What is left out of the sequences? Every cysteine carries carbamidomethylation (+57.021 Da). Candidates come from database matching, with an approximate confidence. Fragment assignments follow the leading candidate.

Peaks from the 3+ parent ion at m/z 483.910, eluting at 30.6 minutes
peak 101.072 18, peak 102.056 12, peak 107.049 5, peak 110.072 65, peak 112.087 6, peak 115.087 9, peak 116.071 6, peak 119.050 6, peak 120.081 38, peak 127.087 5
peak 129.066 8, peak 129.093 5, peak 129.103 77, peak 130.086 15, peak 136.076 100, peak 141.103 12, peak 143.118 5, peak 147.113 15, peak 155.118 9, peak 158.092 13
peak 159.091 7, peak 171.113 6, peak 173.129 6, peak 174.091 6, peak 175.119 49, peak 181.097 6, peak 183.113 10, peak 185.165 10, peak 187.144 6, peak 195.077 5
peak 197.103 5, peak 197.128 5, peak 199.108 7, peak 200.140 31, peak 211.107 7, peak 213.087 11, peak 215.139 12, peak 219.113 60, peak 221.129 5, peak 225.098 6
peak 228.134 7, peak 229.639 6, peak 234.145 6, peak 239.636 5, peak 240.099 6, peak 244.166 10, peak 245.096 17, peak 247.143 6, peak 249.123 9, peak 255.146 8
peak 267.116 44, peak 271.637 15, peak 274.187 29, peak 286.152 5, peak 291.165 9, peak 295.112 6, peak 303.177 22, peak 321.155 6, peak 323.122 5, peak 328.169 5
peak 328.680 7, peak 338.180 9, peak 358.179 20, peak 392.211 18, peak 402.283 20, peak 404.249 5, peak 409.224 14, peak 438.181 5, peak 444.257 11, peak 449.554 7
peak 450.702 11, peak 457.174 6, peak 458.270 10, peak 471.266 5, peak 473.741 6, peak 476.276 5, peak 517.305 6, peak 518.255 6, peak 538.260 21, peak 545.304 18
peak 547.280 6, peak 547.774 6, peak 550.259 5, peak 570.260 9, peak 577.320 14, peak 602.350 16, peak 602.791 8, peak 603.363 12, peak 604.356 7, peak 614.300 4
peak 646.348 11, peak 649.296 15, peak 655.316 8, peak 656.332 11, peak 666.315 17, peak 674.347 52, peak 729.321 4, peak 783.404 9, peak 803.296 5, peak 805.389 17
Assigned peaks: 136.076 imm Y, 129.103 y1-H2O, 110.072 imm H, 120.081 imm F, 200.140 a2, 538.260 y8-H2O++, 402.283 y3, 392.211 y6++, 649.296 b5-H2O, 130.086 y1-NH3, 147.113 y1, 102.056 imm E, 646.348 y5, 783.404 y6, 602.791 y9-H2O++, 211.107 b2-NH3, 228.134 b2, 112.087 imm R-NH3, 473.741 y7++, 547.280 y8++, 517.305 y4
Peptide call: NLEFYHEDVRK (confident, 99%)
Mods: none
Formula: C65H96N18O20
Calculated mass: 1448.7048 Da
Matched intensity: 36%
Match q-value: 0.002
Measured neutral mass: 1448.708 Da
Order taken from the database: N1-L2, V9-R10

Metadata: Biological source: Mus musculus. Sample conditions: strain: C57BL/6; material: testis extract; genotype: Mael knockout; time: 3 months of age; treatment: anti-ORF1p immunoprecipitation; extract: 300 mM KCl wash; rnase treatment: none. Digestion of the proteins employed trypsin. Which instrument and fragmentation? Q Exactive and HCD.